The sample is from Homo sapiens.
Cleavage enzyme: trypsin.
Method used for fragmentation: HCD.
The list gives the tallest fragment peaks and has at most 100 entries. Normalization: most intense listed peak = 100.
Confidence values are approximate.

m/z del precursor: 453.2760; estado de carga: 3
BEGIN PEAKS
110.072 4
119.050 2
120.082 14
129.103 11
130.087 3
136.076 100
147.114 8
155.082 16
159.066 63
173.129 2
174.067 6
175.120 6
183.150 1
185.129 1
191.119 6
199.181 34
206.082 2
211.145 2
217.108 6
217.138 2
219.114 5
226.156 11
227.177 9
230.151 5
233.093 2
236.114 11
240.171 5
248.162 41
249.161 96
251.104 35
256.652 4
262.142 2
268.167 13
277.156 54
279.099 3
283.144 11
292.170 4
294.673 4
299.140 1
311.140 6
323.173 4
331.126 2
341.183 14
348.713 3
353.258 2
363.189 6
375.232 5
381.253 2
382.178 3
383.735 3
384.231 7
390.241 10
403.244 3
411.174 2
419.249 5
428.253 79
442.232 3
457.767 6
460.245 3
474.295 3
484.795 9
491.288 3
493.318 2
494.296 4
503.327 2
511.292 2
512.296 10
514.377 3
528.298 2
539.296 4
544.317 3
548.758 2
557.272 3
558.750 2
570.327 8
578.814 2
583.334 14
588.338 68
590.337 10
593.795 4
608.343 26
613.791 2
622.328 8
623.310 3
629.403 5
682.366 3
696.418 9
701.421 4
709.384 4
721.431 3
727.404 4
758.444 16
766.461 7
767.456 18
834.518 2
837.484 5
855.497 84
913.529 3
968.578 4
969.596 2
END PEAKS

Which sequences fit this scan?
LYIIPGIPKDTK
Match probability: 0.99

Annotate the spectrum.
y1-H2O+ (129.103), y1-NH3+ (130.087), Imm-Y (136.076), y1+ (147.114), int PG (155.082), int IP-CO (183.150), int II-CO (199.181), int IP (211.145), int PK (226.156), int II (227.177), y2-H2O+ (230.151), y2+ (248.162), a2+ (249.161), int IPG (268.167), b2+ (277.156), y5++ (294.673), int PKD (341.183), y3+ (363.189), int IIPG (381.253), b3+ (390.241), y8-H2O++ (419.249), y8++ (428.253), int PKDT (442.232), y9++ (484.795), y4+ (491.288), int PGIPK (493.318), b4+ (503.327), y5-H2O+ (570.327), y5+ (588.338), int PGIPKD (608.343), y6+ (701.421), y7+ (758.444), y8-H2O+ (837.484), y8+ (855.497), y9+ (968.578)

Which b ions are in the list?
b2, b3 and b4.

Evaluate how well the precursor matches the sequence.
The calculated m/z is 453.2745, so the error is +3.3 ppm.